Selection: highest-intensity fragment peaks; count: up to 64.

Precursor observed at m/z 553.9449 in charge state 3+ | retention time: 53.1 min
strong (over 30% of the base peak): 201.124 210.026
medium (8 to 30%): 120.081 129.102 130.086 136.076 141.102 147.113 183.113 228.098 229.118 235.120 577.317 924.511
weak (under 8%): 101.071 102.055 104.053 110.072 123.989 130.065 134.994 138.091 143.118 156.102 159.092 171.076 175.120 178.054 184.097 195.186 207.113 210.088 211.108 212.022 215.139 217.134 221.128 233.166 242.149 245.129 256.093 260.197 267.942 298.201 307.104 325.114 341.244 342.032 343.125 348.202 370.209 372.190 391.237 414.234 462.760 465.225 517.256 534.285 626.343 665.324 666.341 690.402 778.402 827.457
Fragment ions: 201.124 [a2], 120.081 [imm(F)], 147.113 [y1], 129.102 [y1-H2O], 924.511 [y7], 130.086 [y1-NH3], 235.120 [PH internal], 229.118 [b2], 577.317 [y4], 260.197 [y2], 665.324 [PHLWM internal], 534.285 [PHLW internal], 462.760 [y7++], 110.072 [imm(H)], 690.402 [y5], 827.457 [y6], 348.202 [PHL internal], 159.092 [imm(W)], 391.237 [y3], 414.234 [y6++], 211.108 [b2-H2O], 245.129 [FP internal], 217.134 [FP-CO internal], 104.053 [imm(M)]
Ranking:
  DLDGTSFPHLWMLK 0.99
Chemical formula: C77H114N18O21S | Matched intensity: 59% | Bonds covered: 8 of 13 | From protein: Cilia- and flagella-associated protein 46 (CFAP46, Q8IYW2) | Position in protein: 1592-1605 | Order taken from the database: D1-L2, D3-F7

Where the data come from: Sample: Homo sapiens. Sample conditions: material: ejaculated spermatozoa. Proteins were proteolysed with trypsin. Ions fragmented via HCD.